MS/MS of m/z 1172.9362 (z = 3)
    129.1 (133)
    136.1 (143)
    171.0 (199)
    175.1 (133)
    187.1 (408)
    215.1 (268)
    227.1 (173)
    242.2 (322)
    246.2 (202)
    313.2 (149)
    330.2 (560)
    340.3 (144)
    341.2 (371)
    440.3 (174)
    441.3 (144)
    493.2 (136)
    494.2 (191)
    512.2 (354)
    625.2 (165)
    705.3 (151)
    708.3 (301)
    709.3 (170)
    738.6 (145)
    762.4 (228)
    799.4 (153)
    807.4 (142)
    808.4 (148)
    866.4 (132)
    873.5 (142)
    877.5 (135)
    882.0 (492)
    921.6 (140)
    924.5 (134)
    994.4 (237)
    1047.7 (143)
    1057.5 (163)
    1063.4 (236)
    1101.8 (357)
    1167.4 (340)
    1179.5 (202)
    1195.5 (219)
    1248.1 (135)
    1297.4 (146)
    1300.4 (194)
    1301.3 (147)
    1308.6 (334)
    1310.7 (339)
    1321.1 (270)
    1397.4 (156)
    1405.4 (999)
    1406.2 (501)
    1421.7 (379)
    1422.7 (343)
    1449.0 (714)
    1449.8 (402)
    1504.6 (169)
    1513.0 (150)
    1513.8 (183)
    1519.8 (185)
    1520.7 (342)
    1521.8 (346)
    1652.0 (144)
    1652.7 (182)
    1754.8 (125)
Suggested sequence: TLDYQSPLTTTRYTLPELLDNSQQLIHEAR (confident)
Mods: none | Formula: C154H246N42O52 | Calculated mass: 3515.7896 Da | Error: -0.8 ppm | Backbone bonds with an ion: 16 of 29 | Precursor neutral mass: 3515.787 Da | Stretches of unproven order: T1-L2, P7-L8, T9-L15, P16-L18, N21-S22, Q24-L25, H27-E28
Identified fragments: 136.1 (Imm-Y); 175.1 (y1); 187.1 (a2); 215.1 (b2); 246.2 (y2); 313.2 (y5^2); 330.2 (b3); 493.2 (b4); 494.2 (y4-18); 512.2 (y4); 625.2 (y5); 708.3 (b6); 709.3 (b6 13C); 866.4 (y7); 882.0 (y15^2); 994.4 (y8); 1047.7 (b18^2); 1063.4 (y27^3 or y9-18); 1101.8 (y28^3); 1195.5 (y10); 1300.4 (y22^2); 1310.7 (y11); 1405.4 (y24^2); 1449.0 (y25^2); 1513.0 (y26^2); 1519.8 (y13-17); 1652.0 (y28^2); 1754.8 (b15)

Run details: Proteolysis: trypsin. The instrument was Orbitrap Fusion, and the fragmentation method was HCD. Fragment masses are of low resolution, good to about 0.5 m/z.